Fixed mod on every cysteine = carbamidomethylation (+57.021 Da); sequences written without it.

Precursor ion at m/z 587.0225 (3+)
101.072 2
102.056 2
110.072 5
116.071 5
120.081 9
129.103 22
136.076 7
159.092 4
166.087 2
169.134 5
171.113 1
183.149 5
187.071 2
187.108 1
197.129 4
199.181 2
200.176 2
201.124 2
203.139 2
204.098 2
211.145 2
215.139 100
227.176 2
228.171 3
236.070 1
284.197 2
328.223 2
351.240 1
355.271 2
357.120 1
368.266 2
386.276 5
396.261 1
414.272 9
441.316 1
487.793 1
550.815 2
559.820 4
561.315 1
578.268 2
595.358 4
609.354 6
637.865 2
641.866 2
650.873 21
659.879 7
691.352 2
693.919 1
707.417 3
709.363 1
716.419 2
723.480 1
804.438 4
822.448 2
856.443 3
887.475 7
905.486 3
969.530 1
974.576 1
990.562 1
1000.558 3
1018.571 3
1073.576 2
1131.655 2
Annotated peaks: 215.139 is y2, 328.223 is y3, 228.171 is b2, 414.272 is b4, 723.480 is b7, 974.576 is b10, 487.793 is b10^2, 559.820 is b12^2, 609.354 is b13^2, 659.879 is b14^2, 716.419 is b15^2, 197.129 is y2-H2O, 1018.571 is y11-H2O, 1131.655 is y12-H2O, 211.145 is b2-NH3, 396.261 is b4-H2O, 550.815 is b12-H2O^2, 650.873 is b14-H2O^2, 707.417 is b15-H2O^2, 200.176 is a2, 386.276 is a4, 171.113 is int(IG), 187.108 is int(VS), 199.181 is int(II-CO), 201.124 is int(VT), 227.176 is int(II), 561.315 is int(PVIGGH), 110.072 is imm(H)
Plausible peptides: {"KVSVPVIGGHSGVTIIPV": "99%"}
Monoisotopic mass: 1758.0404 Da; Explained intensity: 62%; Measured neutral mass: 1758.046 Da; Order not fixed by the main ion series: K1-V2, S3-V4, P5-I7, G8-H10, S11-G12, P17-V18

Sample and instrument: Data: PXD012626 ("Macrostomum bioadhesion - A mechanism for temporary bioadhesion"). The origin of the sample is Macrostomum lignano. The study identifies the proteins behind temporary adhesion in the flatworm Macrostomum lignano. Adhesive footprints from intact and tail-amputated worms, deglycosylated tail tissue, and lectin PNA pull-downs with blocked-lectin controls were analysed by LC-MS/MS after digestion with different proteases. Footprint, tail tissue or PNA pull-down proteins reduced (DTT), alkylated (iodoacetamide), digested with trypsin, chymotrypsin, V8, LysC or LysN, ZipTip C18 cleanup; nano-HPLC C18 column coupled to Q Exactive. Conditions of this sample: strain: DV1; material: tail tissue; extract: deglycosylated. Digestion protease: Lys-N. Acquired on Q Exactive with HCD.